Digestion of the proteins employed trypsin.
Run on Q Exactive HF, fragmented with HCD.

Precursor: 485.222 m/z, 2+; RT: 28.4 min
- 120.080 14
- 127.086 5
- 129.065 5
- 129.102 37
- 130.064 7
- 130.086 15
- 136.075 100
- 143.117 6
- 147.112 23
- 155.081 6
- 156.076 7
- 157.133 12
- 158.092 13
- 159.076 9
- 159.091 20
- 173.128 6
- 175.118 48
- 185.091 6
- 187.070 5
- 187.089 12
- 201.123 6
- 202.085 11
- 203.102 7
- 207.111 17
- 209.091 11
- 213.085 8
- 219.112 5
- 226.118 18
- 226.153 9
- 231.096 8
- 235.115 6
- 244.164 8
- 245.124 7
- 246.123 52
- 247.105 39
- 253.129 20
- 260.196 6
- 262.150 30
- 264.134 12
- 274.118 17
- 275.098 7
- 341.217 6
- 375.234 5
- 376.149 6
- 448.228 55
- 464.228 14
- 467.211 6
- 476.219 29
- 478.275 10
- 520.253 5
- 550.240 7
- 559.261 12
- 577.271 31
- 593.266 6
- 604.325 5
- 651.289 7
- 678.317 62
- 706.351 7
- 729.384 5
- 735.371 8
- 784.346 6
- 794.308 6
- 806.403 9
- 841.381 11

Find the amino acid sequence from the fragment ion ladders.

For precursor m/z 485.222 and charge 2+: neutral mass 968.429 Da.

Take water plus a proton (19.018) as the start and read the y series from the C-terminus:
y1 175.118: +156.100 = R
y2 262.150: +87.032 = S
y3 448.228: +186.078 = W
y4 577.271: +129.043 = E
y5 678.317: +101.046 = T
y6 841.381: +163.064 = Y
Subtract the last y ion from the whole peptide (MH+): 128.06 = Q

We match the spectrum to QYTEWSR, calculated mass 968.435 Da.

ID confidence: high
Fragment ions: {"imm(Y)": 136.075, "y5": 678.317, "y3": 448.228, "y1": 175.118, "y4": 577.271, "y2": 262.150, "precursor-H2O++": 476.219, "imm(W)": 159.091, "b2-H2O": 274.118, "y1-NH3": 158.092, "y4-H2O": 559.261, "a2": 264.134, "y6": 841.381, "int. TE-H2O": 213.085, "int. TE": 231.096, "y2-NH3": 245.124, "int. TE-CO": 203.102, "b3-NH3": 376.149}